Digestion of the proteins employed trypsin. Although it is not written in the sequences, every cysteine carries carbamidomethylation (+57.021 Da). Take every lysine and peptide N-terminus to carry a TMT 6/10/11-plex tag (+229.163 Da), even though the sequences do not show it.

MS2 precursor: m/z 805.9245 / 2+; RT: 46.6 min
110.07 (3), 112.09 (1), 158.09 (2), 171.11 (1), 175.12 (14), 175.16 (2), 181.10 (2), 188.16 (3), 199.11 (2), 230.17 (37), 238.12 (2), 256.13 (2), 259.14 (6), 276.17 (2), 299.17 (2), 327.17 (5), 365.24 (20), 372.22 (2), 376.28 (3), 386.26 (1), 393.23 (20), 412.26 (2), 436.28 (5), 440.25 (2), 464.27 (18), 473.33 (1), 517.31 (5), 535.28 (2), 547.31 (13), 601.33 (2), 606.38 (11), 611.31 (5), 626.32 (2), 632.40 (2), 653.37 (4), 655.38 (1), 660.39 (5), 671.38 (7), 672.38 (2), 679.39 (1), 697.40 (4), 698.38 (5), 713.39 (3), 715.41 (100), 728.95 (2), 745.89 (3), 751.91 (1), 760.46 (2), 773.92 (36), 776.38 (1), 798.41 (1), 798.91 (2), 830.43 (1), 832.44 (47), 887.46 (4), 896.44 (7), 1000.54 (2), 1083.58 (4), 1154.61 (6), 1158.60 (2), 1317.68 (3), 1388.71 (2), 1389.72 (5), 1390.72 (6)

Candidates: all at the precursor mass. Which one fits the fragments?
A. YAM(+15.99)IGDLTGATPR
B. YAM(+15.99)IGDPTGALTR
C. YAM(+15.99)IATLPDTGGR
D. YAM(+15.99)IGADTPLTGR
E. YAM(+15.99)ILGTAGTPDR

B

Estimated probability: 0.99
Fragment annotation:
y1 175.12
y2 276.17
y5 517.31
y7 715.41
y8 830.43
y9 887.46
y10 1000.54
b1 393.23
b2 464.27
b3 611.31
b6 896.44
y1-NH3 158.09
y2-NH3 259.14
y3-NH3 372.22
y6-NH3 601.33
y7-H2O 697.40
y7-NH3 698.38
y11-CH4SO 1083.58
y12-CH4SO 1154.61
b3-CH4SO 547.31
b4-CH4SO 660.39
b6-CH4SO 832.44
b10-CH4SO 1158.60
b11-H2O 1317.68
a1 365.24
a2 436.28
parent-CH4SO^2+ 773.92
internal IG 171.11
internal PT-H2O 181.10
internal PT 199.11
internal PTG-H2O 238.12
internal PTG 256.13
internal PTGA 327.17
internal PTGAL 440.25
Imm-R-NH3 112.09
intact tag 230.17